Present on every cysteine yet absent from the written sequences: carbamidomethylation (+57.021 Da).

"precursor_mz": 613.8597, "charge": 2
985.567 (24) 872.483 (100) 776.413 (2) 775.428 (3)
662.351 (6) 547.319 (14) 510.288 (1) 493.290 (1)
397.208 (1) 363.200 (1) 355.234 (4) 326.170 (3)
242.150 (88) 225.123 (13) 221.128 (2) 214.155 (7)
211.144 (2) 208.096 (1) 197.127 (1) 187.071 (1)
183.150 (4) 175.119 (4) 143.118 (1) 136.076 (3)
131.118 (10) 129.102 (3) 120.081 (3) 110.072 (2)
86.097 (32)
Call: IQIPLDALTSR [99%]
Mods: none
Formula: C54H95N15O17
Calculated mass: 1225.7030 Da
Precursor error: +1.5 ppm
From protein: PRA1 family protein (BJF96_g10107, A0A2J8FKR5)
Location: 4-14
Neutral mass: 1225.705 Da
Order not shown by the fragments: I1-Q2, A7-L8, T9-S10
Ions assigned:
86.097  imm. L/I
175.119  y1
183.150  internal IP-CO
187.071  internal DA
211.144  internal IP
214.155  a2
225.123  b2-NH3
242.150  b2
326.170  internal PLD
355.234  b3
363.200  y3
397.208  internal PLDA
493.290  y9^2+
510.288  internal PLDAL
547.319  y5
662.351  y6
775.428  y7
872.483  y8
985.567  y9

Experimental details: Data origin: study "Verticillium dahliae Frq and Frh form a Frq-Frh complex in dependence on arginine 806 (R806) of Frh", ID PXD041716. The analysed material came from Verticillium dahliae JR2. Experimental condition: strain: JR2; material: mycelium; medium: simulated xylem medium; time: 2 days; extract: GFP pull-down eluate. Enzymatic digestion was performed using trypsin. Acquisition was done on Q Exactive HF. Multiply charged fragments may be listed at their singly charged m/z, since the data were charge-deconvoluted.